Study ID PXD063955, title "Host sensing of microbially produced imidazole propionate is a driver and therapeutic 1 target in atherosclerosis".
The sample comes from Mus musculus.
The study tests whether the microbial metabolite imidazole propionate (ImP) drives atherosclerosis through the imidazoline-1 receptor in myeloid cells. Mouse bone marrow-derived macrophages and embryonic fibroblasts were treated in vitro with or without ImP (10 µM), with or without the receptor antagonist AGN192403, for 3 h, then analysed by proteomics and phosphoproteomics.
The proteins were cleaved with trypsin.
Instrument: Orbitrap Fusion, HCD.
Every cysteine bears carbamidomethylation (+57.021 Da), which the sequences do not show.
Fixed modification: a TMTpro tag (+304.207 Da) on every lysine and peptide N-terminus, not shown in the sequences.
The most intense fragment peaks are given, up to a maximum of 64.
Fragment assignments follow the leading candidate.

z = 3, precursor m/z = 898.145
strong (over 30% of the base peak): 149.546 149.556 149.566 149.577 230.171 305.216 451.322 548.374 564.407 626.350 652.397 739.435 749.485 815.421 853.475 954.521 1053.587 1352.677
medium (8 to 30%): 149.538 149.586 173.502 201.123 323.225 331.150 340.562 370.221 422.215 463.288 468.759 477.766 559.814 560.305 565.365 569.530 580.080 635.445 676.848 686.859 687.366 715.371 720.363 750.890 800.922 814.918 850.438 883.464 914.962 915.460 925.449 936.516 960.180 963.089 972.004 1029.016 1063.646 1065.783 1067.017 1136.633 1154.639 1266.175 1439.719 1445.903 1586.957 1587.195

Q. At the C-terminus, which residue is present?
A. It is lysine (K).

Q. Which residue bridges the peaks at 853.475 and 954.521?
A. Subtraction gives 101.046, which matches the residue mass of threonine (T) (101.048).

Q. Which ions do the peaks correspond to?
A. y1 (451.322); y3 (565.365); y4 (652.397); y6 (883.464); y11 (1352.677); y11++ (676.848); y12 (1439.719); y12++ (720.363); b2 (463.288); b3 (626.350); b4 (739.435); b5 (853.475); b6 (954.521); b7 (1053.587); b8 (1154.639); b6-H2O (936.516); b8-H2O (1136.633); cleaved tag (305.216)

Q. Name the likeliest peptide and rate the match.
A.
#1 TGYLNTVTVSPDGSLCASGGK (99%)

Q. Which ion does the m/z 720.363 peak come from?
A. m/z 720.363 corresponds to y12++, i.e. the last 12 residues (SPDGSLCASGGK), charge 2+.

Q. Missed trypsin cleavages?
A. None present.

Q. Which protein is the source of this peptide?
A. Small ribosomal subunit protein RACK1 (Rack1, P68040), residues 192 to 212.